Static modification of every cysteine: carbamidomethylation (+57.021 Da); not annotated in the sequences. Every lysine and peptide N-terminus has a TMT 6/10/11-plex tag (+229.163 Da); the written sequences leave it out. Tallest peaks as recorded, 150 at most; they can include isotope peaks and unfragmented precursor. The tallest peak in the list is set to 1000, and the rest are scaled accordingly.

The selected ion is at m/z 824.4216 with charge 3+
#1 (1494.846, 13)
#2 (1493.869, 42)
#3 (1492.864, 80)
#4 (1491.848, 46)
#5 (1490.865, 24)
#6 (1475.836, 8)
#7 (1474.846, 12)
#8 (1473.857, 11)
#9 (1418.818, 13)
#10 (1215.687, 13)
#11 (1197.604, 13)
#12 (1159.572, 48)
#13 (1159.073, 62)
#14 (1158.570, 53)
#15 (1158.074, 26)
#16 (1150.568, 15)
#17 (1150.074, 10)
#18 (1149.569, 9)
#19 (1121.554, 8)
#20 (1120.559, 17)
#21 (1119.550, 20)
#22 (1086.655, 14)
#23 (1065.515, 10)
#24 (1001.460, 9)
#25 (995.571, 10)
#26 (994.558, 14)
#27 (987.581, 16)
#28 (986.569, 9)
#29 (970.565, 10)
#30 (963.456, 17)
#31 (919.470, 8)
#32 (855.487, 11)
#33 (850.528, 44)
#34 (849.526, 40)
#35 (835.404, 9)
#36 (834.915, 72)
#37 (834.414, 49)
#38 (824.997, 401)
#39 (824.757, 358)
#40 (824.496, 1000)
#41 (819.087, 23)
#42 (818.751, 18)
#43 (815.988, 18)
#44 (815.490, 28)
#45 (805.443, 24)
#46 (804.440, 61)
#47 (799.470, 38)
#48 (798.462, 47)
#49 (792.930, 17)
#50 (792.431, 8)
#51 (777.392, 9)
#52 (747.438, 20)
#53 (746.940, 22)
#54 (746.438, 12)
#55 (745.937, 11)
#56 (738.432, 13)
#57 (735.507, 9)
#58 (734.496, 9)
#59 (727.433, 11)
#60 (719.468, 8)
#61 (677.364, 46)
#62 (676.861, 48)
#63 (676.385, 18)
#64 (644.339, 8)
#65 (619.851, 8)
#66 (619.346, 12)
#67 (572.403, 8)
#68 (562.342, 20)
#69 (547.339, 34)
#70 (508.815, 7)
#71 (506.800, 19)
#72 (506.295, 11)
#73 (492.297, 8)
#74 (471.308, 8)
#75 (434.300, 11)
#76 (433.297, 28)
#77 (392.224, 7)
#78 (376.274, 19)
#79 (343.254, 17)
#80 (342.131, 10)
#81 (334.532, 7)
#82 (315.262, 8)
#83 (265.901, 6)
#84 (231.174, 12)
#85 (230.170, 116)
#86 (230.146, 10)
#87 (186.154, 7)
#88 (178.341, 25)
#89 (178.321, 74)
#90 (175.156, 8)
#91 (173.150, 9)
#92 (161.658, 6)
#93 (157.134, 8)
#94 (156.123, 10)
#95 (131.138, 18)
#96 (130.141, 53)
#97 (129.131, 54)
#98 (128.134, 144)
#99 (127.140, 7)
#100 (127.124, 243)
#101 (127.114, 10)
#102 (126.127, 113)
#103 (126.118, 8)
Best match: LQQQQRPEDAEDGAEGGGK, probability 99%
Modifications: only the fixed ones; Bond coverage: 13 of 18; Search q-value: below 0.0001; Source protein: RNA cytosine C(5)-methyltransferase NSUN2 (NSUN2, Q08J23); Protein positions: 10-28; Taxon: Homo sapiens; Observed mass: 2470.243 Da
Peak labels: y1 +K (376.274), y2 +G (433.297), y4 +GG (547.339), y5 +E (676.385), y7 +GA (804.440), y8 +D (919.470), y10 +AE (1119.550), b1 +L (343.254), b2 +Q (471.308), b4 +QQ (727.433), b5 +Q (855.487), b6++ +R (506.295), b8++ +PE (619.346), b9++ +D (676.861), b12++ +AED (834.414), b6-NH3 (994.558), a1 (315.262), precursor-NH3+++ (818.751), internal PED (342.131), intact tag (230.170), tag reporter (126.118), tag reporter (126.127), tag reporter (127.124), tag reporter (128.134), tag reporter (129.131), tag reporter (130.141), tag reporter (131.138), intact tag isotope (231.174), y2 isotope (434.300), b8++ isotope (619.851), b9++ isotope (677.364), y7 isotope (805.443), precursor-NH3+++ isotope (819.087), b12++ isotope (834.915), y10 isotope (1120.559), y10 2nd isotope (1121.554)

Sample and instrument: This one is from Homo sapiens. The proteins were cleaved with trypsin. Instrument = Orbitrap Fusion Lumos; fragmentation = HCD.